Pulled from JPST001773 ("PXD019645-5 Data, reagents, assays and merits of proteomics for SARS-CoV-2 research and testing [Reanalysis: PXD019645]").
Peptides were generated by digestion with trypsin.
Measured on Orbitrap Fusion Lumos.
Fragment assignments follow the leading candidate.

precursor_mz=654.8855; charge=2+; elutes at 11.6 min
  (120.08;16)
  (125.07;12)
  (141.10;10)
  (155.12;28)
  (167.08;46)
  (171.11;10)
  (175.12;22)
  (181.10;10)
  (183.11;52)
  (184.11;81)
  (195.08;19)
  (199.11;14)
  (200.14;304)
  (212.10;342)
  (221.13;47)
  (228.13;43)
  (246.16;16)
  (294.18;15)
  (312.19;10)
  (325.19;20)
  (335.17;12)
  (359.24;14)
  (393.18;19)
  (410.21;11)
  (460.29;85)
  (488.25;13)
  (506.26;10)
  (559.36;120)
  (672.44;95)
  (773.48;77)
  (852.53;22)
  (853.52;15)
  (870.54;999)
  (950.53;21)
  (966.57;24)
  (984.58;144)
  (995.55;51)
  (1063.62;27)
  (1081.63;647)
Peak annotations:
- int(PT-CO), 171.11
- y1+, 175.12
- int(PT-H2O), 181.10
- int(PN-CO), 184.11
- int(PT), 199.11
- a2+, 200.14
- int(PN), 212.10
- b2+, 228.13
- y2+, 246.16
- int(PTL-H2O), 294.18
- int(PTL), 312.19
- b3+, 325.19
- y3+, 359.24
- y4+, 460.29
- y5+, 559.36
- y6+, 672.44
- y7+, 773.48
- y8-H2O+, 852.53
- y8+, 870.54
- b9+, 950.53
- y9-H2O+, 966.57
- y9+, 984.58
- b10+, 1063.62
- y10+, 1081.63
ID: NLPNPTLVTIAR
Posterior probability: 0.99
Modified residues: none
Chemical formula: C58H101N17O17
Precursor mass error: +0.2 ppm
Bonds covered: 10 of 11
Measured neutral mass: 1307.756 Da